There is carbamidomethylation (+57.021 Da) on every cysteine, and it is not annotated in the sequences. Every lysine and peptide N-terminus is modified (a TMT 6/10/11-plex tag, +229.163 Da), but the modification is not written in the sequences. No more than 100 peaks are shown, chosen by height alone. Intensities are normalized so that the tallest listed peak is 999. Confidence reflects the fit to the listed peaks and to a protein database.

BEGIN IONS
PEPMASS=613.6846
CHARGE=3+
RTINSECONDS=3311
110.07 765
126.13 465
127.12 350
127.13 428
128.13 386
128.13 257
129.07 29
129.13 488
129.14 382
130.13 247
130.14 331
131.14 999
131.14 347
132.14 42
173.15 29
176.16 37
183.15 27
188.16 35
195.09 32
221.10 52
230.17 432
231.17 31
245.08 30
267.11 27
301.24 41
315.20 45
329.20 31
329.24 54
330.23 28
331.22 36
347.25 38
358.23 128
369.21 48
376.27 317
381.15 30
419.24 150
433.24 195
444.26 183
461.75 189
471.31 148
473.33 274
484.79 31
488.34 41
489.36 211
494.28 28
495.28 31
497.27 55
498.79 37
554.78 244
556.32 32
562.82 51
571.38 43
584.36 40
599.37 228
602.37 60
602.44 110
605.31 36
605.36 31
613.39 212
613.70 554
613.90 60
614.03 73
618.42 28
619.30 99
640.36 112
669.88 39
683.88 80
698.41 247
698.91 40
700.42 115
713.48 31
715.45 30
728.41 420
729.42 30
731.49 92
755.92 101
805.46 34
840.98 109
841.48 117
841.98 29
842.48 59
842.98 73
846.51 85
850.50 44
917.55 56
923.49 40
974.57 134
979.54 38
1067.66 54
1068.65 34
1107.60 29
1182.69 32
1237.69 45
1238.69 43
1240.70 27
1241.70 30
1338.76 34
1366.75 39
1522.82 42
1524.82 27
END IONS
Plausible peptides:
1. QLQEHGADELLK (confident)
Modifications: only the fixed ones | Error: +0.9 ppm | Bonds covered: 11 of 11 | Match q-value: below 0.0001 | Protein match: Actin-related protein 2/3 complex subunit 2 (Arpc2, Q9VIM5) | Species: Drosophila melanogaster | Stretches of unproven order: none
Identified fragments:
- H immonium, 110.07
- reporter ion, 126.13
- reporter ion, 127.12
- reporter ion, 127.13
- reporter ion, 128.13
- reporter ion, 128.13
- internal GA, 129.07
- reporter ion, 129.13
- reporter ion, 129.14
- reporter ion, 130.13
- reporter ion, 130.14
- reporter ion, 131.14
- reporter ion, 131.14
- reporter ion M+1, 132.14
- internal HG, 195.09
- cleaved tag, 230.17
- cleaved tag M+1, 231.17
- internal DE, 245.08
- internal EH, 267.11
- a1, 330.23
- b1, 358.23
- y1, 376.27
- internal HGAD, 381.15
- b5++, 433.24
- b6++, 461.75
- b2, 471.31
- y2, 489.36
- b7++, 497.27
- b8++, 554.78
- y8++, 556.32
- a3, 571.38
- b3, 599.37
- y3, 602.44
- b9++, 619.30
- a4, 700.42
- y4-H2O, 713.48
- b4, 728.41
- b4 M+1, 729.42
- y4, 731.49
- y5, 846.51
- y6, 917.55
- y7, 974.57

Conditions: Sample from Drosophila melanogaster. The sample: material: embryos; time: 18-24 h after egg laying; extract: anti-HA immunoprecipitation; mixed conditions: BRWD3-HA IP and Oregon-R control IP, 3 replicates each. The protease here was trypsin. Measured on Orbitrap Fusion (HCD).